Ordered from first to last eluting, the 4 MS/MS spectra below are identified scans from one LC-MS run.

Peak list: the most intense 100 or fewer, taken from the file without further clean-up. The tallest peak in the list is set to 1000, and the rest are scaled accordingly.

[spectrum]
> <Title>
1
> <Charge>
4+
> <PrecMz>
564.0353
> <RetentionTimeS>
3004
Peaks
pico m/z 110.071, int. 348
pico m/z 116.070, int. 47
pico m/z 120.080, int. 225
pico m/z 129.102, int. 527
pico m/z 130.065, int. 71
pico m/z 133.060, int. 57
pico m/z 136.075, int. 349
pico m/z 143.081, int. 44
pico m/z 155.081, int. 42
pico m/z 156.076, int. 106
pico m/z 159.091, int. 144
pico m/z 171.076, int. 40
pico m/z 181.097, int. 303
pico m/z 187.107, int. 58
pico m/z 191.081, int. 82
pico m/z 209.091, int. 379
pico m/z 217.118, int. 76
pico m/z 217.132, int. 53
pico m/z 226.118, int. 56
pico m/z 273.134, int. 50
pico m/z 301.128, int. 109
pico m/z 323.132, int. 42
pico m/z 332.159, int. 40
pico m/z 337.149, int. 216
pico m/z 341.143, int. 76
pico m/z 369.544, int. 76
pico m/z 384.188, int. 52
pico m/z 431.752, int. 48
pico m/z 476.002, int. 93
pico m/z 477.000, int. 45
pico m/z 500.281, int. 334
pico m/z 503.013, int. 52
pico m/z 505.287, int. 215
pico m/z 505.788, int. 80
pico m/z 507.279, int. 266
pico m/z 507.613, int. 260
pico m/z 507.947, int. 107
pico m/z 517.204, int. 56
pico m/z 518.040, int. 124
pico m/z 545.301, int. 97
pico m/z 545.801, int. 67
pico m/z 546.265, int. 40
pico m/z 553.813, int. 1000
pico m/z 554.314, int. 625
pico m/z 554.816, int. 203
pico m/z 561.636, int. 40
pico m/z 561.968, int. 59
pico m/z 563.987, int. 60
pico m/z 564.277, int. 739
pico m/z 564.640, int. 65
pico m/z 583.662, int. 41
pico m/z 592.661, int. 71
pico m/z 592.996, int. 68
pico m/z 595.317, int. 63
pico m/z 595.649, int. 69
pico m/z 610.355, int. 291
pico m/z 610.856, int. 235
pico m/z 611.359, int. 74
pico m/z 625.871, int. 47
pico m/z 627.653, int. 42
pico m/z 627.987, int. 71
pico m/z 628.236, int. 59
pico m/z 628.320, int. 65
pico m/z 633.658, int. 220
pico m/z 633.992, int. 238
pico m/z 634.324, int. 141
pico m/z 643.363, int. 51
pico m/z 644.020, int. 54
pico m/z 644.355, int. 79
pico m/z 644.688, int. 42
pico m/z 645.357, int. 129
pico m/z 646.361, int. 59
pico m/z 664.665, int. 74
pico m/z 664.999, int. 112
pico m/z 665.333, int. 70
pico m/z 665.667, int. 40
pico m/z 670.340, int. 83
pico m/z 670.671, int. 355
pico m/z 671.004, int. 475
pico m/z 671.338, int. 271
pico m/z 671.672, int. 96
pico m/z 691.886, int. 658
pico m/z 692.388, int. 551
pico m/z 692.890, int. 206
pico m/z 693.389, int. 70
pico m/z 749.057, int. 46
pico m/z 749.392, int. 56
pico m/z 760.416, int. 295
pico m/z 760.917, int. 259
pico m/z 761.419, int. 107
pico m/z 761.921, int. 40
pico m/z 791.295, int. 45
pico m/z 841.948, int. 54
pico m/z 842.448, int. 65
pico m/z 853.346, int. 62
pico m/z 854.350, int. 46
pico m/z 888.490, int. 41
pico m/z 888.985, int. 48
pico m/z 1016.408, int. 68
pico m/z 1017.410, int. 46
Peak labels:
mz,ion
116.070,y1
431.752,y7^2
505.287,y8^2
553.813,y9^2
369.544,y9^3
610.355,y10^2
691.886,y11^2
760.416,y12^2
507.279,y12^3
841.948,y13^2
561.636,y13^3
595.317,y14^3
633.658,y15^3
645.357,y5-NH3
545.301,y9-NH3^2
209.091,b2-H2O
337.149,b3-H2O
853.346,b7-H2O
1016.408,b8-H2O
226.118,internal-PQ
273.134,internal-YH-CO
301.128,internal-YH
332.159,internal-PFS
341.143,internal-PQD
517.204,internal-DTYH
110.071,Imm-H
120.080,Imm-F
136.075,Imm-Y
505.788,y8^2 isotope
507.613,y12^3 isotope
507.947,y12^3 2nd isotope
545.801,y9-NH3^2 isotope
554.314,y9^2 isotope
554.816,y9^2 2nd isotope
561.968,y13^3 isotope
595.649,y14^3 isotope
610.856,y10^2 isotope
611.359,y10^2 2nd isotope
633.992,y15^3 isotope
634.324,y15^3 2nd isotope
646.361,y5-NH3 isotope
692.388,y11^2 isotope
692.890,y11^2 2nd isotope
693.389,y11^2 3rd isotope
760.917,y12^2 isotope
761.419,y12^2 2nd isotope
761.921,y12^2 3rd isotope
842.448,y13^2 isotope
854.350,b7-H2O isotope
1017.410,b8-H2O isotope
Likeliest peptide: EPQDTYHYLPFSLPHRRP - 99%
Explained intensity: 61% | Observed mass: 2252.112 Da

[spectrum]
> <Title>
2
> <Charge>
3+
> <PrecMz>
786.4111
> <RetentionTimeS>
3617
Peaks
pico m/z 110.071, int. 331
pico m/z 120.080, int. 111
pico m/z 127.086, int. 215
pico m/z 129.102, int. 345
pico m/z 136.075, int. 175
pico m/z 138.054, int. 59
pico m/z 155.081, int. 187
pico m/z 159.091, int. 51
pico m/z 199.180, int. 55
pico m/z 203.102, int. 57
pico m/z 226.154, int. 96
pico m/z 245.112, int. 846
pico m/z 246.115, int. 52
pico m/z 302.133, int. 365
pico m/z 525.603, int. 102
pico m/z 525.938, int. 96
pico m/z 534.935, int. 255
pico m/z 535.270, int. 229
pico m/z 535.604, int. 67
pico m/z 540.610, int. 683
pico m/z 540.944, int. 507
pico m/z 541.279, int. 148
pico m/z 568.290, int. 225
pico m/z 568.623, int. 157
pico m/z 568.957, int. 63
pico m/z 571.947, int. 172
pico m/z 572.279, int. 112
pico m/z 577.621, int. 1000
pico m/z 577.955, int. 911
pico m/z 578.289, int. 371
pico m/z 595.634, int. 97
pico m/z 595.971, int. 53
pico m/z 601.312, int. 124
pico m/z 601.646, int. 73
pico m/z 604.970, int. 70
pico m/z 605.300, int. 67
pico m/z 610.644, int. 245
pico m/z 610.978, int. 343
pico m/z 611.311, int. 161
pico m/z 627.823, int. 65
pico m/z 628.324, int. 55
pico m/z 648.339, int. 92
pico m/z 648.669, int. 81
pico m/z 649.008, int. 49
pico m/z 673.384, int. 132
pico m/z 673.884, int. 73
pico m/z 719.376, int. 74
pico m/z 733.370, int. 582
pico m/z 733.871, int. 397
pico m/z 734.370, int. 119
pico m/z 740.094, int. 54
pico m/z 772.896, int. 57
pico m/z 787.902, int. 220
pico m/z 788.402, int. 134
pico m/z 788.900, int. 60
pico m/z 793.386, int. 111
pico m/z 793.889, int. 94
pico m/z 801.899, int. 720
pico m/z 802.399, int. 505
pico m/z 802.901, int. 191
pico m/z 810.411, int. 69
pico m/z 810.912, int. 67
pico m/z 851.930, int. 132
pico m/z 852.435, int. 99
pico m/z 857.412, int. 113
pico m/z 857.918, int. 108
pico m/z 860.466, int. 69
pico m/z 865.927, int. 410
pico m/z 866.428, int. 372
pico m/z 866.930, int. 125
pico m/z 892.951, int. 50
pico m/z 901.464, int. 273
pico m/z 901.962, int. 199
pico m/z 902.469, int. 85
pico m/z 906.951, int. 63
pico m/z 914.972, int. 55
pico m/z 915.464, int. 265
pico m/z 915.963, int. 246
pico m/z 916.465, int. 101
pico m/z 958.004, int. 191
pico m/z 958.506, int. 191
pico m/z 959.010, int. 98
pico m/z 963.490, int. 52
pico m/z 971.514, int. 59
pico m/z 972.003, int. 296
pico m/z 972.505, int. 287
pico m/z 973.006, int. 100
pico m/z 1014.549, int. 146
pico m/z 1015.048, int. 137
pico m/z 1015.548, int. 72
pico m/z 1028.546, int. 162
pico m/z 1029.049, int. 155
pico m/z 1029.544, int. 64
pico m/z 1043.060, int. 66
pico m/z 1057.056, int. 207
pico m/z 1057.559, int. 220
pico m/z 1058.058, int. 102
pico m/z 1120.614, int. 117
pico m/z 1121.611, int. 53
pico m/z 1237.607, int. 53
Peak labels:
mz,ion
245.112,y2
302.133,y3
627.823,b10^2
733.370,b12^2
801.899,b13^2
865.927,b14^2
915.464,b15^2
972.003,b16^2
1028.546,b17^2
1057.056,b18^2
1237.607,b10-NH3
793.386,b13-NH3^2
857.412,b14-NH3^2
906.951,b15-NH3^2
963.490,b16-NH3^2
127.086,internal-GP-CO
155.081,internal-GP
110.071,Imm-H
159.091,Imm-W
246.115,y2 isotope
628.324,b10^2 isotope
733.871,b12^2 isotope
734.370,b12^2 2nd isotope
793.889,b13-NH3^2 isotope
802.399,b13^2 isotope
802.901,b13^2 2nd isotope
857.918,b14-NH3^2 isotope
866.428,b14^2 isotope
866.930,b14^2 2nd isotope
915.963,b15^2 isotope
916.465,b15^2 2nd isotope
972.505,b16^2 isotope
973.006,b16^2 2nd isotope
1029.049,b17^2 isotope
1029.544,b17^2 2nd isotope
1057.559,b18^2 isotope
1058.058,b18^2 2nd isotope
Likeliest peptide: GEERPRLWVMPNHQVLLGPE - 99%
Explained intensity: 44% | Observed mass: 2356.211 Da

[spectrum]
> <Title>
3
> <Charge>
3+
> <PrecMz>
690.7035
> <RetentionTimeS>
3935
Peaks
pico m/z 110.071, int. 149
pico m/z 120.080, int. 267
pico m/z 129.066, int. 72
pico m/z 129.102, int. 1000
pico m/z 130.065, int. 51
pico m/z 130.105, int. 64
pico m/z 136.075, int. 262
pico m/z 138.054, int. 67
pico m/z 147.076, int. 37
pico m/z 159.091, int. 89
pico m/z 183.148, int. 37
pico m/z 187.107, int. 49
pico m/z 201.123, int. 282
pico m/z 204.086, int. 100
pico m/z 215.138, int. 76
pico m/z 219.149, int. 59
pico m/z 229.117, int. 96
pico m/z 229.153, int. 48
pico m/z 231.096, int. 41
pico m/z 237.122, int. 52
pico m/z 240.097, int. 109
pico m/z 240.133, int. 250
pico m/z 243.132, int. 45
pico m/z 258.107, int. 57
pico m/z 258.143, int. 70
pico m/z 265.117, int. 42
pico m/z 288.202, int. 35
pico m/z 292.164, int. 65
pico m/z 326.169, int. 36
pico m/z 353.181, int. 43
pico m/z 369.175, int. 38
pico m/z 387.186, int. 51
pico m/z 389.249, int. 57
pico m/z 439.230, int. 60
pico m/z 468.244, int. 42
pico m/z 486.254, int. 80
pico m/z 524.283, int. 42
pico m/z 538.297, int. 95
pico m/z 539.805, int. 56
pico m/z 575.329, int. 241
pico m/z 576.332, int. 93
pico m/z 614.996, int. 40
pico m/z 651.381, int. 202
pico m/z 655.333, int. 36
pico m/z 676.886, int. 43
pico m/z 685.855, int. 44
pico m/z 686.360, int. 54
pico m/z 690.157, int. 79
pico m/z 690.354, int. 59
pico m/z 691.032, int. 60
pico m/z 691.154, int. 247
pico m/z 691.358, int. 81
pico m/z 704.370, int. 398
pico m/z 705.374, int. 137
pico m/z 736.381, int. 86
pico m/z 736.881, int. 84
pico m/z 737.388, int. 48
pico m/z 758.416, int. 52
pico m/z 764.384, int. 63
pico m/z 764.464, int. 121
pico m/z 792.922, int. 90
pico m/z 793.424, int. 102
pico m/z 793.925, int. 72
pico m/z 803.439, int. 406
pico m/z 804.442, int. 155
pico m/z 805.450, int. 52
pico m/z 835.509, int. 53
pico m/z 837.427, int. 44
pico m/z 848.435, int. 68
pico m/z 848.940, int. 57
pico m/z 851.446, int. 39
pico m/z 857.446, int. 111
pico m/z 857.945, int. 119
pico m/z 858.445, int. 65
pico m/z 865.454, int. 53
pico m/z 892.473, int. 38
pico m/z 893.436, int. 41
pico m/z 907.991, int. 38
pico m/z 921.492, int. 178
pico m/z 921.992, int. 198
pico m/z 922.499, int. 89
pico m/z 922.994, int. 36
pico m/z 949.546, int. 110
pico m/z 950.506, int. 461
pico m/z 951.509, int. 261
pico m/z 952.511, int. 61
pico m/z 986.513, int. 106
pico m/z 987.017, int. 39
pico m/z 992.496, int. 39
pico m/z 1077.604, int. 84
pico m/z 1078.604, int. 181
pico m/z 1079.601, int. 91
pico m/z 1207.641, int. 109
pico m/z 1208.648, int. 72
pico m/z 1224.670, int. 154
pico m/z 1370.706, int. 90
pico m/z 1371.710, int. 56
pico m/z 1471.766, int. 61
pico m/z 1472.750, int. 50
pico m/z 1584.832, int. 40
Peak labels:
mz,ion
288.202,y2
389.249,y3
575.329,y4
704.370,y5
803.439,y6
950.506,y7
1078.604,y8
539.805,y8^2
1207.641,y9
1370.706,y10
685.855,y10^2
1471.766,y11
736.381,y11^2
1584.832,y12
792.922,y12^2
857.446,y13^2
921.492,y14^2
229.117,b2
486.254,b4
992.496,b8
686.360,y5-H2O
848.435,y13-H2O^2
468.244,b4-H2O
201.123,a2
215.138,internal-LT
237.122,internal-TY-CO
240.133,internal-EK-H2O
243.132,internal-EL
258.143,internal-EK
265.117,internal-TY
369.175,internal-EKE-H2O
387.186,internal-EKE
120.080,Imm-F
136.075,Imm-Y
159.091,Imm-W
576.332,y4 isotope
705.374,y5 isotope
736.881,y11^2 isotope
737.388,y11^2 2nd isotope
793.424,y12^2 isotope
793.925,y12^2 2nd isotope
804.442,y6 isotope
805.450,y6 2nd isotope
848.940,y13-H2O^2 isotope
857.945,y13^2 isotope
858.445,y13^2 2nd isotope
921.992,y14^2 isotope
922.499,y14^2 2nd isotope
922.994,y14^2 3rd isotope
951.509,y7 isotope
952.511,y7 2nd isotope
1079.601,y8 isotope
1208.648,y9 isotope
1371.710,y10 isotope
Likeliest peptide: VEKELTYEKFVEWTRL - 99%
Explained intensity: 60% | Observed mass: 2069.089 Da
Looks chimeric with: EQLGEYKFQNALLVRYT/3 at m/z 691.37, with b2 258.107, y3 439.230, y4 538.297, y5 651.381, y6 764.464, y8 949.546, y9 1077.604, y10 1224.670

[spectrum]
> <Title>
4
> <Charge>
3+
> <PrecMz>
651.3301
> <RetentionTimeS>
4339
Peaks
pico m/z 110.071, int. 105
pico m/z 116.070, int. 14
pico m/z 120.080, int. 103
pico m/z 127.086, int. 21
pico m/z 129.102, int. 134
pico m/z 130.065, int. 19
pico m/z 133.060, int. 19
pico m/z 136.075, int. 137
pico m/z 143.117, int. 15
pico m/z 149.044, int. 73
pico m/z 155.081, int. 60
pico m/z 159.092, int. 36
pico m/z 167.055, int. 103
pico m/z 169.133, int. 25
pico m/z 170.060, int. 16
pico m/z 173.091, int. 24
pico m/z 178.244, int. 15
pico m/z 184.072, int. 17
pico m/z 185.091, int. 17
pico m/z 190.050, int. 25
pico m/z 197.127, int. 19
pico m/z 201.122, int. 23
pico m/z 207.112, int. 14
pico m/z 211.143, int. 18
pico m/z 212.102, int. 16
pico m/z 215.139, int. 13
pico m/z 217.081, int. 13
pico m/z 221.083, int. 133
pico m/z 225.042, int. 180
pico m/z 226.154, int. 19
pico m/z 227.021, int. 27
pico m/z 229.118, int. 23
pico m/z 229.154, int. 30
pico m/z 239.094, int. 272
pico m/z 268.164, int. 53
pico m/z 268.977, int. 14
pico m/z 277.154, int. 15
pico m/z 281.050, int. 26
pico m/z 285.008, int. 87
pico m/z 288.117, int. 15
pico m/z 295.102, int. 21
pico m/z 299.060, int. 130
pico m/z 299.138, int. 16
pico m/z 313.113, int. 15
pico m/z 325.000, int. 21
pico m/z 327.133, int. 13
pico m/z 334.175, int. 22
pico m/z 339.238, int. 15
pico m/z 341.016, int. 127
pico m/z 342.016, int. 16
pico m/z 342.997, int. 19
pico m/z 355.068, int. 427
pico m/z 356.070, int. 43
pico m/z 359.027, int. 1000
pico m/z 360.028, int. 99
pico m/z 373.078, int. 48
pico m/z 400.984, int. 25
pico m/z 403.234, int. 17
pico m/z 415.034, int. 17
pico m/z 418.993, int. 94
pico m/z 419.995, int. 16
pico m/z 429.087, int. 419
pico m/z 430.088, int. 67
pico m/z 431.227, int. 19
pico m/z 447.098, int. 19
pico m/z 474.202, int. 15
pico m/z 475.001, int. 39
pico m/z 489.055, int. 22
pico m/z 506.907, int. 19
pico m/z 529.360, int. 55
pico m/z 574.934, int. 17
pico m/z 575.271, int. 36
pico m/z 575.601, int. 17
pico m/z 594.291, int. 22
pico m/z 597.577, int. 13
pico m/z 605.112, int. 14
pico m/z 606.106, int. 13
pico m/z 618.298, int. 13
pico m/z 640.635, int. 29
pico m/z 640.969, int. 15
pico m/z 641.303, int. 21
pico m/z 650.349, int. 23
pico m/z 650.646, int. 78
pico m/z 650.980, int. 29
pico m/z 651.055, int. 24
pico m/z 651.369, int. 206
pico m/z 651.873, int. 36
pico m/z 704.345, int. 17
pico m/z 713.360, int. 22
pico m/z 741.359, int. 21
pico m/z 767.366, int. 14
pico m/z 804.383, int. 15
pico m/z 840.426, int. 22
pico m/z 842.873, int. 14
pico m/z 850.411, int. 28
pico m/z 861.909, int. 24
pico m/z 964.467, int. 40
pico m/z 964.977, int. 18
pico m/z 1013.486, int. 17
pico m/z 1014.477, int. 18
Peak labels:
mz,ion
713.360,y7
850.411,y8
1013.486,y9
618.298,y16^3
197.127,b2
840.426,b7
229.118,y2-NH3
169.133,a2
226.154,a3
110.071,Imm-H
120.080,Imm-F
136.075,Imm-Y
Likeliest peptide: VPGLYYFVYHASHTANL - 90%
Explained intensity: 9% | Observed mass: 1950.968 Da

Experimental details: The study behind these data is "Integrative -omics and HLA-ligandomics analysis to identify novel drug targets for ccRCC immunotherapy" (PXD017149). The sample is from Homo sapiens. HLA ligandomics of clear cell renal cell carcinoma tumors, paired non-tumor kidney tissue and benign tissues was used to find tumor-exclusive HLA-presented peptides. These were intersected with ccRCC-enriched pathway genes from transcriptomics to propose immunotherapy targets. Sample conditions: material: tumor tissue; clinical group: clear cell renal cell carcinoma; extract: HLA class II peptides (Tü39 and L243 immunoprecipitation). Enzyme field: none; sample not digested. Spectra from LTQ Orbitrap, fragmentation method HCD.